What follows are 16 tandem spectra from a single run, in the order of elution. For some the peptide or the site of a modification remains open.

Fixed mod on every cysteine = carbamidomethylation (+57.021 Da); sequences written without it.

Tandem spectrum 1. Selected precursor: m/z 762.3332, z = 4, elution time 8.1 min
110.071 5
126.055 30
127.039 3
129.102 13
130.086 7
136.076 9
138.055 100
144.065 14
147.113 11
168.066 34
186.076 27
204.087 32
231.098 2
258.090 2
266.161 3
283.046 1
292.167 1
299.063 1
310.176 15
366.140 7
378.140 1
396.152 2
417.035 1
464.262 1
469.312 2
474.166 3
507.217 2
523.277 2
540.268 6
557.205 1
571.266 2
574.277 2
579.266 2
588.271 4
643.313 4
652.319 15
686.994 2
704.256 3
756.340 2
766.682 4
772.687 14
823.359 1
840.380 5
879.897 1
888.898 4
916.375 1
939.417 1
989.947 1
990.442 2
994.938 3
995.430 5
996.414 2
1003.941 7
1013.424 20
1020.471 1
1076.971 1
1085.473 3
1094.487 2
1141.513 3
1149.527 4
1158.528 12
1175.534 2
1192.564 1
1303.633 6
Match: EEHCRKPTHKPCTDTEYK with O-linked sugar of composition HexNAc2Hex2 (+730.264 Da); the site is not settled (confidence 0.90)
Observed mass: 3045.304 Da
Peak annotations: immonium H at 110.071; y1-H2O at 129.102; y1-NH3 at 130.086; immonium Y at 136.076; HexNAc fragment at 138.055; HexNAc fragment at 144.065; y1 at 147.113; HexNAc-2H2O at 168.066; HexNAc-H2O at 186.076; HexNAc at 204.087; a2 at 231.098; internal PC at 258.090; internal HK at 266.161; y2-H2O at 292.167; y2 at 310.176; HexHexNAc at 366.140; b3-H2O at 378.140; b3 at 396.152; internal KPTH at 464.262; internal PCTD at 474.166; y8 2+ at 507.217; y4 at 540.268; y9 2+ at 571.266; b9-H2O 2+ at 579.266; b9 2+ at 588.271; b10-H2O 2+ at 643.313; b10 2+ at 652.319; internal PCTDTE at 704.256; y6 at 756.340; Y0 3+ at 772.687; b6-NH3 at 823.359; b6 at 840.380; b14-H2O 2+ at 879.897; b14 2+ at 888.898; y7 at 916.375; b15 2+ at 939.417; b16-H2O 2+ at 994.938; b16 2+ at 1003.941; y8 at 1013.424; b8-H2O at 1020.471; b17-NH3 2+ at 1076.971; b17 2+ at 1085.473; y9 at 1141.513; b9 at 1175.534; b10 at 1303.633

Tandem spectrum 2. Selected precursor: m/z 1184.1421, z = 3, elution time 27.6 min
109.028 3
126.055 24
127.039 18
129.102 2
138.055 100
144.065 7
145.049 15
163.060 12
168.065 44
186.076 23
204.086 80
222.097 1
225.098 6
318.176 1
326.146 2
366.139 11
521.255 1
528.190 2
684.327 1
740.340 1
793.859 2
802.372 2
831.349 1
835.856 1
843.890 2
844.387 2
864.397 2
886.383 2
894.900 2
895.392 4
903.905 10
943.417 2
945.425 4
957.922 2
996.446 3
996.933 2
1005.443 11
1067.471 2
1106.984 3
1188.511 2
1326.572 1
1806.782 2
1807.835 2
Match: SHTN(+1946.69)TSHVMQYGNK (confidence 0.90)
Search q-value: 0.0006
Observed mass: 3549.404 Da
Peak annotations: y1-H2O at 129.102; HexNAc fragment at 138.055; HexNAc fragment at 144.065; HexNAc-2H2O at 168.065; HexNAc-H2O at 186.076; HexNAc at 204.086; b2 at 225.098; y3 at 318.176; b3 at 326.146; HexHexNAc at 366.139; Hex2HexNAc at 528.190; y6 at 740.340; Y0 2+ at 802.372; b8 at 864.397; Y1 2+ at 903.905; Y2 2+ at 1005.443

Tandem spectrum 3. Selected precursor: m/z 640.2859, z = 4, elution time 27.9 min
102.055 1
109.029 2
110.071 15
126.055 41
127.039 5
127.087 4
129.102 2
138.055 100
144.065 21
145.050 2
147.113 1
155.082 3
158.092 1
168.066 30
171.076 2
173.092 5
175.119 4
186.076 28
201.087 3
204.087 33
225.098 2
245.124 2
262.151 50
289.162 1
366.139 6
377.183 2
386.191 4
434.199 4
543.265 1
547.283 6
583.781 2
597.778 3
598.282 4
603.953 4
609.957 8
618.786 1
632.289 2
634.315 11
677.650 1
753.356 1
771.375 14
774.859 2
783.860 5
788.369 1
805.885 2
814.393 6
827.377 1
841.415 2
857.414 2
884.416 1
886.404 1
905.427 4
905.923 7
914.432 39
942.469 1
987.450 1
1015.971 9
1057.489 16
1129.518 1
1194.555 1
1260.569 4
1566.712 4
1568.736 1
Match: AESGPRTAATDHSLGDSR + O-linked sugar of composition HexNAc2Hex2 (+730.264 Da) (site open) (confidence 0.90)
Observed mass: 2557.114 Da
Peak annotations: immonium E at 102.055; immonium H at 110.071; internal GP-CO at 127.087; HexNAc fragment at 138.055; HexNAc fragment at 144.065; internal GP at 155.082; y1-NH3 at 158.092; HexNAc-2H2O at 168.066; a2 at 173.092; y1 at 175.119; HexNAc-H2O at 186.076; b2 at 201.087; HexNAc at 204.087; internal HS at 225.098; y2-NH3 at 245.124; y2 at 262.151; HexHexNAc at 366.139; y7 2+ at 386.191; y4 at 434.199; y16 3+ at 543.265; y5 at 547.283; b12 2+ at 597.778; b12 2+ 13C at 598.282; Y0 3+ at 609.957; b13-H2O 2+ at 632.289; y6 at 634.315; Y1 3+ at 677.650; b8-NH3 at 753.356; y7 at 771.375; b16-H2O 2+ at 774.859; b16 2+ at 783.860; y16-NH3 2+ at 805.885; y16 2+ at 814.393; b17 2+ at 827.377; b9 at 841.415; y8 at 886.404; Y0 2+ at 914.432; b10 at 942.469; y9 at 987.450; Y1 2+ at 1015.971; b11 at 1057.489; y11 at 1129.518; b12 at 1194.555; b16 at 1566.712

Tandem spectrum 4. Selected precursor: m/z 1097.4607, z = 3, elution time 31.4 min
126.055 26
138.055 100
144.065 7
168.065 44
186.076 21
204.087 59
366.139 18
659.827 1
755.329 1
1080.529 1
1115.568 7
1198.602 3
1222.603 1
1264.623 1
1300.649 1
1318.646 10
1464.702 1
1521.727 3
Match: unassigned
Observed mass: 3289.360 Da

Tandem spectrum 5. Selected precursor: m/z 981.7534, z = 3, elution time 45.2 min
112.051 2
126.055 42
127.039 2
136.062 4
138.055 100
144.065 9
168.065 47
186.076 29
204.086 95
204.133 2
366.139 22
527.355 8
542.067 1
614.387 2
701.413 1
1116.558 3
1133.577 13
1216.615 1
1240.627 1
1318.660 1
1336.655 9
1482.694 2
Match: NGSSSSSPLLGK with an N-glycan of about 1810 Da, composition not settled (confidence 0.90)
Observed mass: 2942.238 Da
Peak annotations: HexNAc fragment at 138.055; HexNAc fragment at 144.065; HexNAc-2H2O at 168.065; HexNAc-H2O at 186.076; HexNAc at 204.086; y2 at 204.133; HexHexNAc at 366.139; y5 at 527.355; y6 at 614.387; y7 at 701.413; Y0 at 1133.577; Y1 at 1336.655; Y1+Fuc at 1482.694

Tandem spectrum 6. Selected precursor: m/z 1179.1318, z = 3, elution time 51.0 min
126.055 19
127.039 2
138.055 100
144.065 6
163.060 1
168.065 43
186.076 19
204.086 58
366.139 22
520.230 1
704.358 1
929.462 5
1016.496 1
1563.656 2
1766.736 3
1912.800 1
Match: DGN(+1971.72)CTSPQALCNAR (confidence 0.90)
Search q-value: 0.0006
Observed mass: 3534.374 Da
Peak annotations: HexNAc fragment at 138.055; HexNAc fragment at 144.065; HexNAc-2H2O at 168.065; HexNAc-H2O at 186.076; HexNAc at 204.086; HexHexNAc at 366.139; y4 at 520.230; y6 at 704.358; y8 at 929.462; y9 at 1016.496; Y0 at 1563.656; Y1 at 1766.736; Y1+Fuc at 1912.800

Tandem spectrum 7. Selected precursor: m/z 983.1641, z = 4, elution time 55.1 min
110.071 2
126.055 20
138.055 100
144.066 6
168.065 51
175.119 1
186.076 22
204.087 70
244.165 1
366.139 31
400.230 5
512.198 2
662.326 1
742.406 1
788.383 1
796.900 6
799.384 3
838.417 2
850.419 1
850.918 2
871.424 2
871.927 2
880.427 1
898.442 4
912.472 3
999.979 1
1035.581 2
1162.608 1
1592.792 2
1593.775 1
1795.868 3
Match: N(+2336.85)STQHIIHFDQPR (confidence 0.90)
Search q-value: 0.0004
Observed mass: 3928.627 Da
Peak annotations: immonium H at 110.071; HexNAc fragment at 138.055; HexNAc fragment at 144.066; HexNAc-2H2O at 168.065; y1 at 175.119; HexNAc-H2O at 186.076; HexNAc at 204.087; HexHexNAc at 366.139; y3 at 400.230; HexHexNAcFuc at 512.198; y5 at 662.326; Y0 2+ at 796.900; y6 at 799.384; Y1 2+ at 898.442; y7 at 912.472; Y2 2+ at 999.979; y9 at 1162.608; Y0 at 1592.792; Y1 at 1795.868

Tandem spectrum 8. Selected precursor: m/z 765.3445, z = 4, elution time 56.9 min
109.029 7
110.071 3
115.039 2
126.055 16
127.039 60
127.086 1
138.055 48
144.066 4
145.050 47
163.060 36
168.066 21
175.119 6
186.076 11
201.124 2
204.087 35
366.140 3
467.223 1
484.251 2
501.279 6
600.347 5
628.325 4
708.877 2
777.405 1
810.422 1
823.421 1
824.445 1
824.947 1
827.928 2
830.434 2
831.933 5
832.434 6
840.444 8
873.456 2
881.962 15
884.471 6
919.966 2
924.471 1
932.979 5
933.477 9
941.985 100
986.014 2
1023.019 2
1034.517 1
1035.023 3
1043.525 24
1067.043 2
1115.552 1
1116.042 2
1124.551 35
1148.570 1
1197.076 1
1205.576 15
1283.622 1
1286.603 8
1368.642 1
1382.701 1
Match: DLTHLN(+1378.48)RTEVPASAR (confidence 0.90)
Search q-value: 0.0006
Observed mass: 3057.349 Da
Peak annotations: immonium H at 110.071; HexNAc fragment at 138.055; HexNAc fragment at 144.066; HexNAc-2H2O at 168.066; y1 at 175.119; HexNAc-H2O at 186.076; a2 at 201.124; HexNAc at 204.087; HexHexNAc at 366.140; b4 at 467.223; y5-NH3 at 484.251; y5 at 501.279; y6 at 600.347; Y1 3+ at 628.325; y8 at 830.434; Y0 2+ at 840.444; Y1 2+ at 941.985; Y2 2+ at 1043.525; Y3 2+ at 1124.551; Y4 2+ at 1205.576; Y5 2+ at 1286.603

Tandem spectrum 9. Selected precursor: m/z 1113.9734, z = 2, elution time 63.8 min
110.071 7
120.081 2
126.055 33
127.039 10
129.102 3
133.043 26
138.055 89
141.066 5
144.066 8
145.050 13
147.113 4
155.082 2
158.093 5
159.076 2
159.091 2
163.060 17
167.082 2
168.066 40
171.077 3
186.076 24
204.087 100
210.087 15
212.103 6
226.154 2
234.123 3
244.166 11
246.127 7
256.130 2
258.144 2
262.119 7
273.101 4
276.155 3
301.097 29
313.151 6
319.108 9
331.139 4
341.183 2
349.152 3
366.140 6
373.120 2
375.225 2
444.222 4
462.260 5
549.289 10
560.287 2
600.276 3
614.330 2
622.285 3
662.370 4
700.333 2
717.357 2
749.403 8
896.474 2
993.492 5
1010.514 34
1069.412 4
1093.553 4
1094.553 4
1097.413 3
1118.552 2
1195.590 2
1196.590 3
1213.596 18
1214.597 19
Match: N(+1216.42)FSLSSVEK (confidence 0.90)
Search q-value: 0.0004
Observed mass: 2225.932 Da
Peak annotations: immonium F at 120.081; y1-H2O at 129.102; HexNAc fragment at 138.055; HexNAc fragment at 144.066; y1 at 147.113; HexNAc-2H2O at 168.066; HexNAc-H2O at 186.076; HexNAc at 204.087; a2 at 234.123; y2-H2O at 258.144; b2 at 262.119; y2 at 276.155; b3-H2O at 331.139; b3 at 349.152; HexHexNAc at 366.140; y3 at 375.225; b4-H2O at 444.222; y4 at 462.260; y5 at 549.289; y6 at 662.370; b7-H2O at 717.357; y7 at 749.403; y8 at 896.474; Y0 at 1010.514; Y1 at 1213.596; Y1 13C at 1214.597

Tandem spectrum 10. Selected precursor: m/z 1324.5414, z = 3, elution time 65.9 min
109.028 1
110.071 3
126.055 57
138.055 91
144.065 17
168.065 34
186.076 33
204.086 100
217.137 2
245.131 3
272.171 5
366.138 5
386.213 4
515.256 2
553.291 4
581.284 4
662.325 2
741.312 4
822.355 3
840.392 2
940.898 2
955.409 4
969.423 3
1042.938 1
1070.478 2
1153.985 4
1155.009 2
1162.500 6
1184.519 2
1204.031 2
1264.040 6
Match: MLAQHCVDANNTFCFENPR plus an N-glycan near 1648 Da; its composition is open (confidence 0.90)
Observed mass: 3970.602 Da
Peak annotations: immonium H at 110.071; HexNAc fragment at 138.055; HexNAc fragment at 144.065; HexNAc-2H2O at 168.065; HexNAc-H2O at 186.076; HexNAc at 204.086; a2 at 217.137; b2 at 245.131; y2 at 272.171; HexHexNAc at 366.138; y3 at 386.213; y4 at 515.256; a5 at 553.291; b5 at 581.284; y5 at 662.325; b6 at 741.312; y6 at 822.355; b7 at 840.392; y15 2+ at 940.898; b8 at 955.409; y7 at 969.423; y8 at 1070.478; Y0 2+ at 1162.500; y9 at 1184.519; Y1 2+ at 1264.040

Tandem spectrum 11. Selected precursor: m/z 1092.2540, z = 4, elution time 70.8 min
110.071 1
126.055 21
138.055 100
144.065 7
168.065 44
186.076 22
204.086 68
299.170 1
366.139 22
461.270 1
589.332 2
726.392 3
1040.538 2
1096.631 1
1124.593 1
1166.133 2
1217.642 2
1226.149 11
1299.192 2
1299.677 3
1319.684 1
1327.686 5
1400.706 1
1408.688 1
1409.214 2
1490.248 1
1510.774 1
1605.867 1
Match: RNTTGLPQNILSQVHQLNSK plus an N-glycan near 2118 Da; its composition is open (confidence 0.90)
Observed mass: 4364.987 Da
Peak annotations: immonium H at 110.071; HexNAc fragment at 138.055; HexNAc fragment at 144.065; HexNAc-2H2O at 168.065; HexNAc-H2O at 186.076; HexNAc at 204.086; HexHexNAc at 366.139; y4 at 461.270; y5 at 589.332; y6 at 726.392; y9 at 1040.538; Y0 2+ at 1124.593; Y1 2+ at 1226.149; Y1+Fuc 2+ at 1299.192; Y2 2+ at 1327.686; Y2+Fuc 2+ at 1400.706; y14 at 1605.867

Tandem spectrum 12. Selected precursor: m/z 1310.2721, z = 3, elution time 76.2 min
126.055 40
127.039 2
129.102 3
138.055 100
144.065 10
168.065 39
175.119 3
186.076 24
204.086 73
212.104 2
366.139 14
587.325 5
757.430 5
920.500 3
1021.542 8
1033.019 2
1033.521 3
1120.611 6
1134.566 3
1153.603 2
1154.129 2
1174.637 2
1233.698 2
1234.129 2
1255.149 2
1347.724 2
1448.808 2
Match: IKPNGSNFTNIVTYGIGANGIR with an N-glycan of composition HexNAc4Hex5 (+1622.582 Da); the site is not settled (confidence 0.90)
Observed mass: 3927.794 Da
Peak annotations: HexNAc fragment at 138.055; HexNAc fragment at 144.065; HexNAc-2H2O at 168.065; y1 at 175.119; HexNAc-H2O at 186.076; HexNAc at 204.086; internal PN at 212.104; HexHexNAc at 366.139; y6 at 587.325; y8 at 757.430; y9 at 920.500; y10 at 1021.542; y20 2+ at 1033.019; y20 2+ 13C at 1033.521; y11 at 1120.611; Y0 2+ at 1153.603; y12 at 1233.698; Y1 2+ at 1255.149; y13 at 1347.724

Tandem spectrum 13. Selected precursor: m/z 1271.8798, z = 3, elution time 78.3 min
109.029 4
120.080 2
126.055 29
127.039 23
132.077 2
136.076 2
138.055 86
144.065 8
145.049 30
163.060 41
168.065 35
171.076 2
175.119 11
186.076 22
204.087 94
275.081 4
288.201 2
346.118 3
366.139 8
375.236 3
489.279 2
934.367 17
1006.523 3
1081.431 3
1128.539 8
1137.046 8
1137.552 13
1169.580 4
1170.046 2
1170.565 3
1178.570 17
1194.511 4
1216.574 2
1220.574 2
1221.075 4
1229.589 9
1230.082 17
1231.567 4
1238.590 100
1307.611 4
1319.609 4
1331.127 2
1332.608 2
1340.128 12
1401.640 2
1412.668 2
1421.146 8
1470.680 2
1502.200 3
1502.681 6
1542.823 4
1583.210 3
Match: NCATSREDFLIYSLN(+1540.53)NSLR (confidence 0.90)
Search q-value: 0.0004
Observed mass: 3812.618 Da
Peak annotations: immonium F at 120.080; immonium Y at 136.076; HexNAc fragment at 138.055; HexNAc fragment at 144.065; HexNAc-2H2O at 168.065; y1 at 175.119; HexNAc-H2O at 186.076; HexNAc at 204.087; b2 at 275.081; y2 at 288.201; b3 at 346.118; HexHexNAc at 366.139; y3 at 375.236; y4 at 489.279; b8 at 934.367; b9 at 1081.431; Y0 2+ at 1137.046; Y0 2+ 13C at 1137.552; b10 at 1194.511; Y1 2+ at 1238.590; b11 at 1307.611; Y2 2+ at 1340.128; Y3 2+ at 1421.146; b12 at 1470.680; Y4 2+ at 1502.200; Y5 2+ at 1583.210

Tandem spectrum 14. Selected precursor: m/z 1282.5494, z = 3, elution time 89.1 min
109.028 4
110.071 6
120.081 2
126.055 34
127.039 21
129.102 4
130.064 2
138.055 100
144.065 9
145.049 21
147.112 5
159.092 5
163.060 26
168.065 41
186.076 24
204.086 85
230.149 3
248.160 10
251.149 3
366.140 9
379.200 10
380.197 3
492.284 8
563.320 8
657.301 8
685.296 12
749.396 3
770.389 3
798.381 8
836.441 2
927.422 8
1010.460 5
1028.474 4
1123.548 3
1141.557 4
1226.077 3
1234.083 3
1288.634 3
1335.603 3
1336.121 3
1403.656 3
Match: unassigned
Observed mass: 3844.626 Da

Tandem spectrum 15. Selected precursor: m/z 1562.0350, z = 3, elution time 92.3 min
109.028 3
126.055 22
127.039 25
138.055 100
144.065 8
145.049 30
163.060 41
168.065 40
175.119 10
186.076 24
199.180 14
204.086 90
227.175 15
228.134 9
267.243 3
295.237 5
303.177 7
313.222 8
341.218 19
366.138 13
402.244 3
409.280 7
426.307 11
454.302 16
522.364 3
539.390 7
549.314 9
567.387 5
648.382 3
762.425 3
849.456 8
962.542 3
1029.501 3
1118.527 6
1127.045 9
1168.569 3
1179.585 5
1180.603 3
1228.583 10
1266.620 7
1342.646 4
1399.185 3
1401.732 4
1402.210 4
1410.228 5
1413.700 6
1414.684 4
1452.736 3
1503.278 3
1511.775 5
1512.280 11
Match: LLLGGLPVSGTFHN(+1864.63)FSGCISNVFVQR (confidence 0.90)
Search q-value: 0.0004
Observed mass: 4683.083 Da
Peak annotations: HexNAc fragment at 138.055; HexNAc fragment at 144.065; HexNAc-2H2O at 168.065; y1 at 175.119; HexNAc-H2O at 186.076; a2 at 199.180; HexNAc at 204.086; b2 at 227.175; internal VQ at 228.134; y2 at 303.177; internal LLGG at 341.218; HexHexNAc at 366.138; y3 at 402.244; a5 at 426.307; b5 at 454.302; a6 at 539.390; y4 at 549.314; b6 at 567.387; y5 at 648.382; y6 at 762.425; y7 at 849.456; y8 at 962.542; y20-NH3 2+ at 1118.527; y20 2+ at 1127.045; y10 at 1179.585; y11 at 1266.620; Y0 2+ at 1410.228; y12 at 1413.700; Y1 2+ at 1511.775; Y1 2+ 13C at 1512.280

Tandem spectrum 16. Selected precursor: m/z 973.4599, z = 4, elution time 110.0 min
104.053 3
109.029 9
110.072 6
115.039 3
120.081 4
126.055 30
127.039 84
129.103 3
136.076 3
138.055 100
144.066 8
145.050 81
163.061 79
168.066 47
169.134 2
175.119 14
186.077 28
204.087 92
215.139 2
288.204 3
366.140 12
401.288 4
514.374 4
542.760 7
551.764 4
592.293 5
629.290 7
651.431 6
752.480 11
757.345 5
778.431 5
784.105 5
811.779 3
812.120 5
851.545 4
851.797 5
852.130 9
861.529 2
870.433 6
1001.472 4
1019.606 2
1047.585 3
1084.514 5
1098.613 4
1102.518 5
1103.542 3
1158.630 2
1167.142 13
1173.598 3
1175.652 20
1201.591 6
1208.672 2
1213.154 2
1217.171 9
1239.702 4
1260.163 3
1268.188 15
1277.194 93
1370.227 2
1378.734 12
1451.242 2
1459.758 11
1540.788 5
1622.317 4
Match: EIDRDQLMTVLAN(+1540.53)VTHLLIR (confidence 0.90)
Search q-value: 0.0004
Observed mass: 3889.810 Da
Peak annotations: immonium M at 104.053; immonium H at 110.072; HexNAc fragment at 138.055; HexNAc fragment at 144.066; HexNAc-2H2O at 168.066; y1 at 175.119; HexNAc-H2O at 186.077; HexNAc at 204.087; a2 at 215.139; y2 at 288.204; HexHexNAc at 366.140; y3 at 401.288; y4 at 514.374; b9-H2O 2+ at 542.760; b9 2+ at 551.764; b10-H2O 2+ at 592.293; b5 at 629.290; y5 at 651.431; y6 at 752.480; b6 at 757.345; Y0 3+ at 784.105; y7 at 851.545; Y1 3+ at 851.797; Y1 3+ 13C at 852.130; b7 at 870.433; b8 at 1001.472; y9-NH3 at 1019.606; b9-H2O at 1084.514; b9 at 1102.518; a10 at 1173.598; Y0 2+ at 1175.652; b10 at 1201.591; Y1 2+ at 1277.194; Y2 2+ at 1378.734; Y3 2+ at 1459.758; Y4 2+ at 1540.788

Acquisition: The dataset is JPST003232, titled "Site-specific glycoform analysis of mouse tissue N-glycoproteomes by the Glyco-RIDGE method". Sampled organism(s): Mus musculus. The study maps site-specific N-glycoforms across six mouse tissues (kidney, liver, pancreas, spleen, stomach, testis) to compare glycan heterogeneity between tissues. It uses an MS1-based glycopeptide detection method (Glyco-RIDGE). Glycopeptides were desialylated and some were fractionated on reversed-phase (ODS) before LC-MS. Tissue proteins digested, glycopeptides enriched and desialylated (sialidase), optionally fractionated on ODS; analysed on monolithic column nanoLC with LTQ Orbitrap Velos, data-dependent HCD. The proteins were cleaved with trypsin. What were the spectra measured on? LTQ Orbitrap Velos.